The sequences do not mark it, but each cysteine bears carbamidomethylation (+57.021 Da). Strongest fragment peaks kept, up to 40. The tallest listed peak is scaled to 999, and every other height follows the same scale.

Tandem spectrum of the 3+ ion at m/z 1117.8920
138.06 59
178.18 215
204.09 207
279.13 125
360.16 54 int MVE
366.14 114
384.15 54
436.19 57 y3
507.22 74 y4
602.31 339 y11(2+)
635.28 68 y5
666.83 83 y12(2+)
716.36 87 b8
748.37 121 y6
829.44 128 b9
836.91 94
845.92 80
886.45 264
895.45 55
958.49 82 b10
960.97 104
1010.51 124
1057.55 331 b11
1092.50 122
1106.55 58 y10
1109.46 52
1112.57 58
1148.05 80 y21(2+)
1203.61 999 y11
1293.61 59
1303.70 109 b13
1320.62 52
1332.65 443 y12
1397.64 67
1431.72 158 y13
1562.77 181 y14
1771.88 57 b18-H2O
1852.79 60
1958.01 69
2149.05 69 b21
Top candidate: TGTAASNLIEVFVDGQSVMVEPGTTVLQACEK [90%]
Mods: only the fixed ones | Molecular formula: C143H235N37O51S2 | Monoisotopic mass: 3350.6374 Da | Precursor error: +5.0 ppm | Cleavages seen: 14 of 31 | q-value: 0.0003 | Protein match: NADH-ubiquinone oxidoreductase 75 kDa subunit, mitochondrial (Ndufs1, Q91VD9) | Residues: 24-55 | Taxon: Mus musculus

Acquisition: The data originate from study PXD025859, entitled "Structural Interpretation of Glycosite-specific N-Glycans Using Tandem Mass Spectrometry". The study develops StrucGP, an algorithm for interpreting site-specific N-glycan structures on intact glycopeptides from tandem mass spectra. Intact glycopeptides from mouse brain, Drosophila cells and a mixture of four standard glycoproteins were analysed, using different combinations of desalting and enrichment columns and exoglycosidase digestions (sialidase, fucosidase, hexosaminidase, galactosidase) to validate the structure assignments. Sample details: organism: Mus musculus; material: brain; treatment: sialidase. Proteins were cut into peptides with trypsin. Acquisition: HCD on Orbitrap Fusion Lumos.